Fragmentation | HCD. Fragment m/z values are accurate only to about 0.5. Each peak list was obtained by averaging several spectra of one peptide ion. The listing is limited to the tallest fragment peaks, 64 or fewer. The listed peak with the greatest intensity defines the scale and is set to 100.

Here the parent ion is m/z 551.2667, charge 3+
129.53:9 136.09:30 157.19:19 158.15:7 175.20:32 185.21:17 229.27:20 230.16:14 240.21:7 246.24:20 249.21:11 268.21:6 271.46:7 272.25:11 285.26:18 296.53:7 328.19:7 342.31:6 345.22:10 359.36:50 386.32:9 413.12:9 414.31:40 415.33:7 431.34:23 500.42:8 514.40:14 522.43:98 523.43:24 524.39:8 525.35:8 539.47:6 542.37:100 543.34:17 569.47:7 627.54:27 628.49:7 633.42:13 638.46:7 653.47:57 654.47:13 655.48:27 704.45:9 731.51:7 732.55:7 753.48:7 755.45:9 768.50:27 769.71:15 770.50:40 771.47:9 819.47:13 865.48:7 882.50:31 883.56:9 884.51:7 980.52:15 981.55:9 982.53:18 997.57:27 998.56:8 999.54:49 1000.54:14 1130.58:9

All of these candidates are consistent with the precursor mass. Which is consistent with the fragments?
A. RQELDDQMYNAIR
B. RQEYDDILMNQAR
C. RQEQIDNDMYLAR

Candidate C: RQEQIDNDMYLAR. The b and y ion matches total 4 for A, 5 for B and 19 for C.

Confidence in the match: 0.99
Peak labels: 175.20 -> y1; 246.24 -> y2; 359.36 -> y3; 522.43 -> y4; 653.47 -> y5; 768.50 -> y6; 882.50 -> y7; 997.57 -> y8; 285.26 -> b2; 414.31 -> b3; 542.37 -> b4; 655.48 -> b5; 328.19 -> b5++; 770.50 -> b6; 999.54 -> b8; 500.42 -> b8++; 1130.58 -> b9; 157.19 -> y1-H2O; 229.27 -> y2-NH3; 342.31 -> y3-NH3; 865.48 -> y7-NH3; 980.52 -> y8-NH3; 268.21 -> b2-NH3; 525.35 -> b4-NH3; 753.48 -> b6-NH3; 982.53 -> b8-NH3; 514.40 -> a4; 136.09 -> imm. Y; 415.33 -> b3 iso1; 523.43 -> y4 iso1; 543.34 -> b4 iso1; 654.47 -> y5 iso1; 771.47 -> b6 iso1; 883.56 -> y7 iso1; 998.56 -> y8 iso1; 1000.54 -> b8 iso1